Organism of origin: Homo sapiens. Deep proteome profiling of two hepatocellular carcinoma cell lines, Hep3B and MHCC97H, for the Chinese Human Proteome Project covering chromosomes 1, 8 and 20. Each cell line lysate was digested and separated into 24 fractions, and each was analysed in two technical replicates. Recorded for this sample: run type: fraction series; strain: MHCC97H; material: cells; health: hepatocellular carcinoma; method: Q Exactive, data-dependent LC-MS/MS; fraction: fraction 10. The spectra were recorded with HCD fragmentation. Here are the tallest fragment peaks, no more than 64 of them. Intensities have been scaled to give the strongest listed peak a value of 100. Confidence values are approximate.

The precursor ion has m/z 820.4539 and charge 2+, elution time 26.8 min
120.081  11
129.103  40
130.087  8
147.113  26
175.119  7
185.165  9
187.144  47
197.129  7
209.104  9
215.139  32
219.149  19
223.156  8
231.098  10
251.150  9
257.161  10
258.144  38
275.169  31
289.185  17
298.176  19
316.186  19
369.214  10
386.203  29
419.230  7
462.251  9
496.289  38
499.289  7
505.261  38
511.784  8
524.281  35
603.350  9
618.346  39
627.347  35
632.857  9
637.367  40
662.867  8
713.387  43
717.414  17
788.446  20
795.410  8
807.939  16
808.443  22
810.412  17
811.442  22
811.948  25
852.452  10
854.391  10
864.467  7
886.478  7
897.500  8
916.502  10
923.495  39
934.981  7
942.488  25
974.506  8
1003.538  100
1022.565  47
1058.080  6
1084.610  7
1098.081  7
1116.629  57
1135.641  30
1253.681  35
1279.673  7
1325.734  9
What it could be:
* TLTAHLSQAVLTEQK, probability 0.99
Mods: none
Molecular formula: C71H122N20O24
Precursor mass error: -0.5 ppm
Intensity explained: 80%
Bond coverage: 12 of 14
Observed mass: 1638.893 Da
Assignments:
120.081  11 [?]
129.103  40 [y1-H2O+]
130.087  8 [y1-NH3+]
147.113  26 [y1+]
175.119  7 [?]
185.165  9 [?]
187.144  47 [a2+]
197.129  7 [b2-H2O+]
209.104  9 [internal-AH]
215.139  32 [b2+]
219.149  19 [?]
223.156  8 [internal-HL-CO]
231.098  10 [internal-TE]
251.150  9 [internal-HL]
257.161  10 [y2-H2O+]
258.144  38 [y2-NH3+]
275.169  31 [y2+]
289.185  17 [?]
298.176  19 [b3-H2O+]
316.186  19 [b3+]
369.214  10 [b4-H2O+]
386.203  29 [y3-H2O+]
419.230  7 [?]
462.251  9 [b9++]
496.289  38 [a5+]
499.289  7 [?]
505.261  38 [y4+]
511.784  8 [b10++]
524.281  35 [b5+]
603.350  9 [?]
618.346  39 [y5+]
627.347  35 [y11++]
632.857  9 [?]
637.367  40 [b6+]
662.867  8 [y12++]
713.387  43 [y13++]
717.414  17 [y6+]
788.446  20 [y7+]
795.410  8 [?]
807.939  16 [?]
808.443  22 [?]
810.412  17 [?]
811.442  22 [p-H2O++]
811.948  25 [p-NH3++]
852.452  10 [b8+]
854.391  10 [?]
864.467  7 [?]
886.478  7 [?]
897.500  8 [?]
916.502  10 [y8+]
923.495  39 [b9+]
934.981  7 [?]
942.488  25 [?]
974.506  8 [?]
1003.538  100 [y9+]
1022.565  47 [b10+]
1058.080  6 [?]
1084.610  7 [?]
1098.081  7 [?]
1116.629  57 [y10+]
1135.641  30 [b11+]
1253.681  35 [y11+]
1279.673  7 [?]
1325.734  9 [?]